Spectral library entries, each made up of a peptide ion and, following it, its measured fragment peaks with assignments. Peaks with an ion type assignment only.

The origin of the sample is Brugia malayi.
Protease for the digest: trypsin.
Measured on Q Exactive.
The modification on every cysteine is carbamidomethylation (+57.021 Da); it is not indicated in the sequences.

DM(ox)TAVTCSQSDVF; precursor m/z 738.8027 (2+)
120.081 ... 908 F immonium
133.043 ... 227 C(cam) immonium
166.086 ... 740 y1
173.092 ... 207 int(TA)
216.097 ... 251 int(SQ)
263.070 ... 661 b2
265.154 ... 349 y2
346.107 ... 607 b3-H2O
364.117 ... 431 b3
417.144 ... 595 b4-H2O
418.156 ... 187 int(SQSD)
435.154 ... 461 b4
534.222 ... 1000 b5
777.293 ... 219 b7-H2O
943.381 ... 264 y8
1212.444 ... 670 b11
Probability: 99%